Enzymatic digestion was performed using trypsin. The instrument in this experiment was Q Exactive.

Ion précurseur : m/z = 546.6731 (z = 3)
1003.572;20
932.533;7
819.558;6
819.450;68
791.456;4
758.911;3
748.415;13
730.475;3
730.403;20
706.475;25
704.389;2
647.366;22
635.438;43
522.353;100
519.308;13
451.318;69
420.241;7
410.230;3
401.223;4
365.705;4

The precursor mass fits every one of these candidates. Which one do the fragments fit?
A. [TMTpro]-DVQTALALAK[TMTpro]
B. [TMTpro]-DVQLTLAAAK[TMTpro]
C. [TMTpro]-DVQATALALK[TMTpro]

Answer: A
Ion types: b and y; matched: 12 for A, 5 for B and 8 for C.

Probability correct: 99%
Peak identities: 420.241 b1+, 451.318 y1+, 519.308 b2+, 522.353 y2+, 635.438 y3+, 647.366 b3+, 706.475 y4+, 730.403 b4-H2O+, 748.415 b4+, 791.456 a5+, 819.450 b5+, 819.558 y5+, 932.533 b6+, 1003.572 b7+